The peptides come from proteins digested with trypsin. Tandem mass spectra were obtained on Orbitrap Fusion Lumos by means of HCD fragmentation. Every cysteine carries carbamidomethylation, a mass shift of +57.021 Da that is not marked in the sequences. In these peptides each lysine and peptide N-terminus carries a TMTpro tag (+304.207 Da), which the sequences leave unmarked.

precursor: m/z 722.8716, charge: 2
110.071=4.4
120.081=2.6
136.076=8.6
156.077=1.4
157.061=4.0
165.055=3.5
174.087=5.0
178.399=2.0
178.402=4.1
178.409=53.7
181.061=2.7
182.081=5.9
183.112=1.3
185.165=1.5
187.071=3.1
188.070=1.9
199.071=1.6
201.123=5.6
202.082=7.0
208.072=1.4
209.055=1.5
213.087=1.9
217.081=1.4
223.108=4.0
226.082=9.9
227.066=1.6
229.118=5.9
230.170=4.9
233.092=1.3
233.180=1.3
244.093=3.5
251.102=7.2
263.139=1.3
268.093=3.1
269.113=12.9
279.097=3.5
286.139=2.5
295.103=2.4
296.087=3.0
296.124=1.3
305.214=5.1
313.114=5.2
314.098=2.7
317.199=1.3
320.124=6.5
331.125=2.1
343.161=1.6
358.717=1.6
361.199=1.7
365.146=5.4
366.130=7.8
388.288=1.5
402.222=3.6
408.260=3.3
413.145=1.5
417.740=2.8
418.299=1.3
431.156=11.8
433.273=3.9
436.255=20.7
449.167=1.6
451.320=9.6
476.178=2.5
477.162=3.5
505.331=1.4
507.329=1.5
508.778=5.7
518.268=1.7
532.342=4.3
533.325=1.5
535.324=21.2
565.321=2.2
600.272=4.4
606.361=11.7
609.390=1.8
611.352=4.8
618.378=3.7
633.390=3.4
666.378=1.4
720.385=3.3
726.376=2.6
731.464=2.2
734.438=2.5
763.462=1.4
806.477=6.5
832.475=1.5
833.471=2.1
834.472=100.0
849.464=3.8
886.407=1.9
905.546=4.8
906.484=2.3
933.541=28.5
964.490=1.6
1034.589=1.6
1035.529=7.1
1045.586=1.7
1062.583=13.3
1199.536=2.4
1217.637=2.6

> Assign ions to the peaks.
182.08 [y1] | 269.11 [y2] | 436.26 [b1] | 535.32 [b2] | 606.36 [b3] | 834.47 [b5] | 933.54 [b6] | 1062.58 [b7] | 251.10 [y2-H2O] | 365.15 [y3-H2O] | 366.13 [y3-NH3] | 408.26 [a1] | 507.33 [a2] | 806.48 [a5] | 905.55 [a6] | 1034.59 [a7] | 174.09 [NS-CO internal] | 187.07 [AD internal] | 201.12 [DL-CO internal] | 202.08 [NS internal] | 226.08 [EN-H2O internal] | 229.12 [DL internal] | 244.09 [EN internal] | 286.14 [VAD internal] | 313.11 [ENS-H2O internal] | 331.13 [ENS internal] | 343.16 [VEN internal] | 136.08 [imm. Y] | 305.21 [cleaved tag]

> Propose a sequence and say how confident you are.
MVADLVENSY [confident, 99%]